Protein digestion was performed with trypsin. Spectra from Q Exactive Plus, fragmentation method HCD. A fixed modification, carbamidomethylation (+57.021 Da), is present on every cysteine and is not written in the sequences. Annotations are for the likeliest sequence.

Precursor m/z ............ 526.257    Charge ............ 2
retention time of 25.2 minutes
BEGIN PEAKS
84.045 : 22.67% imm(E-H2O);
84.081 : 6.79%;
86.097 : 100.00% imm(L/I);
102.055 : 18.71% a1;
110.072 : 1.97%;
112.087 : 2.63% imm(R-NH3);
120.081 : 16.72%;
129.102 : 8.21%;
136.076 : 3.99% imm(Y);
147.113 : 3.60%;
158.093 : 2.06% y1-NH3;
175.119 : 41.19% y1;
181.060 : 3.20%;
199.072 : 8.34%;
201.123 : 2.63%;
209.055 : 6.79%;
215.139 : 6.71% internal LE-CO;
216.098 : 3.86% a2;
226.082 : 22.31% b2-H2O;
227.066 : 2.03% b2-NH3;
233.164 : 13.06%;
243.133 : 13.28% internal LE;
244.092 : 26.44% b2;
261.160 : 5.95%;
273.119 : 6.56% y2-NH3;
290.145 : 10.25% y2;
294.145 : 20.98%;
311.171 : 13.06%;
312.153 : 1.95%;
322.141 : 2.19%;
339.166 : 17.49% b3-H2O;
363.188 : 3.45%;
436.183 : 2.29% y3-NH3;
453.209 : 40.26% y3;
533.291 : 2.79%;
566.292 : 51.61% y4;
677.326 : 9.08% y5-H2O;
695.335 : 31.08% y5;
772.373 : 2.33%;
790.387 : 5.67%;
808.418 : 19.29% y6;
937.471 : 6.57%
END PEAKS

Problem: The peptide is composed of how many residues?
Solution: A total of 8 residues.

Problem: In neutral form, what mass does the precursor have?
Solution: 1050.499 Da, the result of (m/z minus 1.00728) times 2.

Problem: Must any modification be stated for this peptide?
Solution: Modifications to report: none.

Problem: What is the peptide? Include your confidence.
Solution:
* ENLEIYDR (99%)

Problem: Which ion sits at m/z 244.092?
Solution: The peak at m/z 244.092 belongs to b2, i.e. the first 2 residues (EN), charge 1+.

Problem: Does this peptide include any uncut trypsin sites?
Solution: No, none.

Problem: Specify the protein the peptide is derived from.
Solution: 2-dehydro-3-deoxygluconokinase (CCNA_01563, A0A0H3C7R2), residues 298 to 305.

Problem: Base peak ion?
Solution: m/z: 86.097 | Ion: imm(L/I) | Description: the immonium ion of leucine or isoleucine